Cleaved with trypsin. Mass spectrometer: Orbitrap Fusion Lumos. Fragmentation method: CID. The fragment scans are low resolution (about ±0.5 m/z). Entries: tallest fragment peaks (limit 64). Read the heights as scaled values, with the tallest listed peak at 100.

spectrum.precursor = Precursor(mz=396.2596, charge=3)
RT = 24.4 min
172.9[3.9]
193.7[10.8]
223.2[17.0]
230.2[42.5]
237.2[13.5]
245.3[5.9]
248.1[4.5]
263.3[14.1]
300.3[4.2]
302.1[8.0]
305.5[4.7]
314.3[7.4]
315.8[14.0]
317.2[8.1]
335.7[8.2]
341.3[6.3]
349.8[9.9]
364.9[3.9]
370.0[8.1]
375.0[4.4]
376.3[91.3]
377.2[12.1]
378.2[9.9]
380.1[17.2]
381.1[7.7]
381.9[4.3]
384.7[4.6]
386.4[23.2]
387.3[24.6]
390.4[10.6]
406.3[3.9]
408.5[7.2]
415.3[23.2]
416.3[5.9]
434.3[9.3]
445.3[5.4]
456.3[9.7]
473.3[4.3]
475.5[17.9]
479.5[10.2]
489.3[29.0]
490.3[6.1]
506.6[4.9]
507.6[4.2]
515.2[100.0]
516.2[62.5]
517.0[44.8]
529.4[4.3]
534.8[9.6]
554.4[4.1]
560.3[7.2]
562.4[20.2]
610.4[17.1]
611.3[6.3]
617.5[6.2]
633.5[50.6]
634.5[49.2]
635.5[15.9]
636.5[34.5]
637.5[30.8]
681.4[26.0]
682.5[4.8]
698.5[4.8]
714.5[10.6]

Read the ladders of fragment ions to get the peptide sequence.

The precursor at m/z 396.2596, charge 3+, has a neutral mass of 1185.757 Da.

The y ladder begins at 19.018 (water plus a proton) and is read from the C-terminus:
y1 376.3: +357.3 = K(+229.16)
y2 489.3: +113.0 = L/I
y3 560.3: +71.0 = A
y4 617.5: +57.2 = G
y5 714.5: +97.0 = P
Remaining mass between the last y ion and MH+: 472.3 = possibly D + Q, or E + N, or G + W, or R + S, after taking off the terminal +229.16

The b ladder begins at 1.007 (a proton) and is read from the N-terminus:
b1 386.4: +385.4 = R with the terminal +229.16
b2 473.3: +86.9 = S
b ion 698.5: +225.2 = possibly P + Q
Gap from the last b ion to MH+ - H2O: 470.3 = possibly K(+229.16) + L/I

Peptide matched to the spectrum: [+229.1629]-RSPGAIK[+229.1629], computed mass 1185.760 Da. Telling L from I takes more than these masses.

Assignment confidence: very strong
Assigned peaks: y1 (376.3), y2 (489.3), b1 (386.4), b2++ (237.2), y1 isotope (377.2), b1++ (193.7), parent-H2O+++ (390.4), y5 (714.5), b5++ (349.8), b2-NH3 (456.3), b4++ (314.3), y3 (560.3), y4 (617.5), y2 isotope (490.3), a2 (445.3), b5 (698.5), b2 (473.3), b6++ (406.3)